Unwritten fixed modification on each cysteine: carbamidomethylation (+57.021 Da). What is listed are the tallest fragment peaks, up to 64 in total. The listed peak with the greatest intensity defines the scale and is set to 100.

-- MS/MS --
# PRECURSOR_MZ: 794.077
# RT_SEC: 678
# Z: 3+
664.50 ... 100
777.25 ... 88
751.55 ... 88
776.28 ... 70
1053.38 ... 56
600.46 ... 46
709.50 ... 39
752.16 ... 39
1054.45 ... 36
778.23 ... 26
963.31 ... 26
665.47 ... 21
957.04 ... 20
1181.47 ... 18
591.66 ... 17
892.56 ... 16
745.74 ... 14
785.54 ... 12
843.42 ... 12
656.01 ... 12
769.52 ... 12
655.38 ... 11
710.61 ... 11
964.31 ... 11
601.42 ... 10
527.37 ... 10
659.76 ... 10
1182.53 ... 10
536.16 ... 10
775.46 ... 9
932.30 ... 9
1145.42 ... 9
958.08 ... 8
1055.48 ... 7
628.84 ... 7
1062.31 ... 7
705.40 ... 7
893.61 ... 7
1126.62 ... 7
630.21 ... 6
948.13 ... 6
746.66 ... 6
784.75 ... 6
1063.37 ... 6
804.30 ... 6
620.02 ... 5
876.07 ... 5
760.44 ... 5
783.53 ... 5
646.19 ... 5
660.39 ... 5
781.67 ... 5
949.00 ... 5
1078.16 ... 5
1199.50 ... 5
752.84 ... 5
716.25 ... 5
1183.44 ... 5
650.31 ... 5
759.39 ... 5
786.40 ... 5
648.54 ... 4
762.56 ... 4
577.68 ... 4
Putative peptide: GAPNKEGGHDVHGAPLGGVEIAAAR - 0.99
Monoisotopic mass: 2379.2044 Da; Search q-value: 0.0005; From protein: Transketolase (tkt, A0A2N4TPI9); Protein positions: 259-283; Neutral mass: 2379.209 Da; Stretches of unproven order: G1-A2, N4-K5, G7-D10, P15-L16, G17-V19, E20-R25
Annotation: y11++ at 527.37, b12++ at 600.46, b13++ at 628.84, y6+ at 630.21, b14-H2O++ at 655.38, y14++ at 659.76, b14++ at 664.50, y15++ at 709.50, y23+++ at 751.55, b16++ at 769.52, y9+ at 843.42, b19++ at 876.07, y19++ at 892.56, y20++ at 957.04, b10+ at 963.31, b10+ 13C at 964.31, y11+ at 1053.38, y11+ 13C at 1054.45, b11+ at 1062.31, b11+ 13C at 1063.37, y22++ at 1078.16, y23++ at 1126.62, y13+ at 1181.47, y13+ 13C at 1182.53, b12+ at 1199.50

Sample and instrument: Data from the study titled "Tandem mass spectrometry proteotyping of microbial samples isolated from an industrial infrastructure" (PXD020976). The protein sample was treated with trypsin for digestion. Acquired on LTQ Orbitrap. Fragment m/z values are accurate only to about 0.5.